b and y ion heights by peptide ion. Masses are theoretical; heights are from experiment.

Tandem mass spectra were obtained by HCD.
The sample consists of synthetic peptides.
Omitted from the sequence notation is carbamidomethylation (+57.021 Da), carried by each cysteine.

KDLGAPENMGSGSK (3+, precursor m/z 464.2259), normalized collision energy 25
147.113 / 40 <y1>, 234.145 / 20 <y2>, 244.129 / 50 <b2>, 283.634 / 30 <y6^2>, 291.166 / 50 <y3>,
291.666 / 60 <b6^2>, 340.655 / 30 <y7^2>, 356.187 / 20 <b7^2>, 357.213 / 40 <b3>, 378.198 / 90 <y4>,
413.209 / 40 <b8^2>, 414.235 / 80 <b4>, 435.220 / 669 <y5>, 453.703 / 400 <y9^2>, 478.729 / 30 <b9^2>,
485.272 / 999 <b5>, 566.260 / 250 <y6>, 582.325 / 150 <b6>, 680.303 / 360 <y7>, 711.367 / 170 <b7>,
809.346 / 60 <y8>, 825.410 / 230 <b8>, 906.399 / 20 <y9>

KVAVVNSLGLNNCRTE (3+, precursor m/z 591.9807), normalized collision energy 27
148.060 / 140 <y1>, 228.171 / 20 <b2>, 249.108 / 100 <y2>, 283.124 / 20 <y4^2>, 299.208 / 30 <b3>,
306.197 / 40 <b6^2>, 340.145 / 60 <y5^2>, 349.713 / 190 <b7^2>, 397.167 / 180 <y6^2>, 398.276 / 170 <b4>,
405.209 / 140 <y3>, 406.255 / 40 <b8^2>, 434.766 / 100 <b9^2>, 453.709 / 120 <y7^2>, 482.219 / 150 <y8^2>,
497.345 / 180 <b5>, 538.761 / 40 <y9^2>, 548.330 / 20 <b11^2>, 565.240 / 300 <y4>, 582.277 / 20 <y10^2>,
611.388 / 180 <b6>, 679.283 / 500 <y5>, 685.366 / 20 <b13^2>, 698.420 / 699 <b7>, 763.417 / 100 <b14^2>,
793.326 / 999 <y6>, 811.504 / 190 <b8>, 813.941 / 70 <b15^2>, 868.525 / 649 <b9>, 906.410 / 150 <y7>,
963.431 / 879 <y8>, 981.609 / 160 <b10>, 1076.515 / 50 <y9>, 1095.652 / 20 <b11>

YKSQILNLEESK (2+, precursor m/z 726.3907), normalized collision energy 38
147.113 / 370 <y1>, 234.145 / 999 <y2>, 292.166 / 859 <b2>, 363.187 / 430 <y3>, 379.198 / 270 <b3>,
492.230 / 569 <y4>, 507.256 / 80 <b4>, 605.314 / 509 <y5>, 620.340 / 70 <b5>, 644.859 / 140 <y11^2>,
719.357 / 569 <y6>, 733.424 / 60 <b6>, 832.441 / 659 <y7>, 847.467 / 50 <b7>, 945.525 / 310 <y8>,
960.551 / 30 <b8>, 1073.584 / 100 <y9>, 1089.594 / 20 <b9>, 1160.616 / 579 <y10>, 1288.711 / 20 <y11>

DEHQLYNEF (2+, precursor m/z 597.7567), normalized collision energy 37
166.086 / 509 <y1>, 382.136 / 450 <b3>, 510.194 / 999 <b4>, 623.278 / 599 <b5>, 786.342 / 140 <b6>,
900.385 / 60 <b7>, 1029.427 / 10 <b8>